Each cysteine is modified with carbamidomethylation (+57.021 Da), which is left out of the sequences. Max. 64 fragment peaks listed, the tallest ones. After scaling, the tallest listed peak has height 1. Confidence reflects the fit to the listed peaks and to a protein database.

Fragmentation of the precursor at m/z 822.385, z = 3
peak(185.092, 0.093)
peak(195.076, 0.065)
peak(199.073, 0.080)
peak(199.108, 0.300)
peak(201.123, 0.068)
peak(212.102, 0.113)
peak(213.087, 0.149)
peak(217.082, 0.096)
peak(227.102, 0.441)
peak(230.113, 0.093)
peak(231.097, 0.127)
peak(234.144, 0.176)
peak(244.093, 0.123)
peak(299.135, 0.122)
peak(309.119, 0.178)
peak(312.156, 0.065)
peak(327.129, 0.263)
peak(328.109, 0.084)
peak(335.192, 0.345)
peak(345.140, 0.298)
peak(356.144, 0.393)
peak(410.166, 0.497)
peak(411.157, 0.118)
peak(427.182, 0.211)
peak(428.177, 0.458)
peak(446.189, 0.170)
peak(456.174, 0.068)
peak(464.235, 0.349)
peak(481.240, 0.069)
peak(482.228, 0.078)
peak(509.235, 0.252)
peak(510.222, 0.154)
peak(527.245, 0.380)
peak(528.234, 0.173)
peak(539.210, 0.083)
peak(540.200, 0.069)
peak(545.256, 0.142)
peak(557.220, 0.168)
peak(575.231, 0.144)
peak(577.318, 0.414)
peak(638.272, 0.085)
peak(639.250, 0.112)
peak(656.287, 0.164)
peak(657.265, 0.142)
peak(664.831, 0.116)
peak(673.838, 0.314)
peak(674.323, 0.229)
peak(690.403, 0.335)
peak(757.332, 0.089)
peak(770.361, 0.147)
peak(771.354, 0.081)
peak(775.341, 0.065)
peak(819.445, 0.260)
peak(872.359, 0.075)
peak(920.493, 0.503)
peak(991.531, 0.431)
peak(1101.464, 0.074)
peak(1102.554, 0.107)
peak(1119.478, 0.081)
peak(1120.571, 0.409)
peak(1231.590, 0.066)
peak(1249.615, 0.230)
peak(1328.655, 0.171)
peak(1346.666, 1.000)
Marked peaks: 234.14 y2, 335.19 y3, 464.24 y4, 577.32 y5, 690.40 y6, 819.45 y7, 920.49 y8, 991.53 y9, 1120.57 y10, 1249.62 y11, 1346.67 y12, 673.84 y12(2+), 217.08 b2, 345.14 b3, 446.19 b4, 545.26 b5, 775.34 b7, 1119.48 b10, 1102.55 y10-18, 1328.66 y12-18, 664.83 y12-18(2+), 199.07 b2-18, 327.13 b3-18, 428.18 b4-18, 527.25 b5-18, 528.23 b5-17, 656.29 b6-18, 757.33 b7-18, 872.36 b8-18, 1101.46 b10-18, 199.11 int TP, 201.12 int TV, 212.10 int QT-18, 213.09 int ET-18, 227.10 int PE, 230.11 int QT, 231.10 int ET, 244.09 int DQ, 356.14 int PEE, 427.18 int PEEA
Peptide call: ESQTVETDQTPEEATEIIETSK 99%
Modified residues: none
Calculated mass: 2464.1341 Da
Explained intensity: 76%
Cleavages seen: 16 of 21
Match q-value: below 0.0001
From protein: Secreted protein (SMU_1787c, Q8DSJ6)
Residues: 86-107
Taxon: Streptococcus mutans
Observed mass: 2464.133 Da

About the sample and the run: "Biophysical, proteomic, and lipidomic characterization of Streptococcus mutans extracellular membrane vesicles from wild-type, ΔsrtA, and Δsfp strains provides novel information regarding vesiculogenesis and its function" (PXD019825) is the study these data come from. Biological source: Streptococcus mutans serotype C. Bligh and Dyer protein extraction, trypsin/Lys-C digestion, nanoLC on C18 with a 260 min gradient, Q Exactive HF Orbitrap, label-free, data-dependent acquisition. The sample: material: cytoplasmic membrane; medium: Terleckyj defined medium; genotype: sfp deletion. Enzyme: trypsin. Measured on Q Exactive HF.